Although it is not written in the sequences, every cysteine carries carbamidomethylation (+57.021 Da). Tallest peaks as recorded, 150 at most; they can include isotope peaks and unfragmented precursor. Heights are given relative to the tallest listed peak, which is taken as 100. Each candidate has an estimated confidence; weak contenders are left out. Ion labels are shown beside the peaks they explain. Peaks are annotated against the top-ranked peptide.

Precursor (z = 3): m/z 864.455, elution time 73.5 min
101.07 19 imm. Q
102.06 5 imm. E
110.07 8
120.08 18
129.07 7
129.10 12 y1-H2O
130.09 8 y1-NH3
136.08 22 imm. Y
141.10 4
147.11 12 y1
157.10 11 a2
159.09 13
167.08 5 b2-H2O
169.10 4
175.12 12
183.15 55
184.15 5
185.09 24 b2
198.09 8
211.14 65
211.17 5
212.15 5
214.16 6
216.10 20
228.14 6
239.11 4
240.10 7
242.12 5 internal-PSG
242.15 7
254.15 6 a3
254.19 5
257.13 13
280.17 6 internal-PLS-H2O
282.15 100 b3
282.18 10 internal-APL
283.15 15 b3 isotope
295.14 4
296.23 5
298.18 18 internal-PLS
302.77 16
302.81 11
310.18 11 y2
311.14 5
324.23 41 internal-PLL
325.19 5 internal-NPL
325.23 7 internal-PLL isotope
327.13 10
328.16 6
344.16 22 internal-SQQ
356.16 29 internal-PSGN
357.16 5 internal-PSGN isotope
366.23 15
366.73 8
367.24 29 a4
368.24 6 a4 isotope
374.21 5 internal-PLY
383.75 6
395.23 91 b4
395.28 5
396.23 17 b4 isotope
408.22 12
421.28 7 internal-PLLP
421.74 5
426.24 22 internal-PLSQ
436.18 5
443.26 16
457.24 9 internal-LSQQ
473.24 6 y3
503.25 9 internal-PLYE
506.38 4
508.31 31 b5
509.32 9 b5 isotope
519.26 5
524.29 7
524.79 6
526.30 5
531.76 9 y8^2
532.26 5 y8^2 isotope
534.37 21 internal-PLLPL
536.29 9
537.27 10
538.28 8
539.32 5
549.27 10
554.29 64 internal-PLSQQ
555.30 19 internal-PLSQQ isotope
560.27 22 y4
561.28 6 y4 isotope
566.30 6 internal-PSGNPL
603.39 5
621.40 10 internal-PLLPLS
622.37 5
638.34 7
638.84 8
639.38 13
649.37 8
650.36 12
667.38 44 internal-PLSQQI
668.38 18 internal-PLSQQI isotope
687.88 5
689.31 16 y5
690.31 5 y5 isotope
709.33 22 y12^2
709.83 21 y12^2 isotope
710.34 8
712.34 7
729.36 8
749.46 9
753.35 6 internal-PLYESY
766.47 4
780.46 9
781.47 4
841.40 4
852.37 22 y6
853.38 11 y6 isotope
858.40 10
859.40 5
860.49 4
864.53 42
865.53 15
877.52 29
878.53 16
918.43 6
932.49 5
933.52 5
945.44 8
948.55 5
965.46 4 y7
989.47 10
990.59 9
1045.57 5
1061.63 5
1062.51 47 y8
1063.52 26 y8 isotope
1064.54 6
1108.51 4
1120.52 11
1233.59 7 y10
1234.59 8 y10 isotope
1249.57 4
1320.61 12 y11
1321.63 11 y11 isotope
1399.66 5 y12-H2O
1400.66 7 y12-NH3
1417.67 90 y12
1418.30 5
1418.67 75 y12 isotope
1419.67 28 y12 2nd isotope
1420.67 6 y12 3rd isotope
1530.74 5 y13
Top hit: (+42.01)-AAPLLPLSQQIPSGNPLYESYYK
ID confidence: 99%
Next best: n/a
Modifications: acetylation on the N-terminus; Chemical formula: C121H183N27O36; Explained intensity: 62%; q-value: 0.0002; Observed mass: 2590.343 Da; Stretches of unproven order: A1-A2, P6-Q10, G14-N15

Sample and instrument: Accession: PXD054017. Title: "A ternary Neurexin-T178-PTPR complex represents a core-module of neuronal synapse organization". Species in the dataset: Mus musculus and Rattus norvegicus. Enzyme: trypsin. Fragmentation: HCD.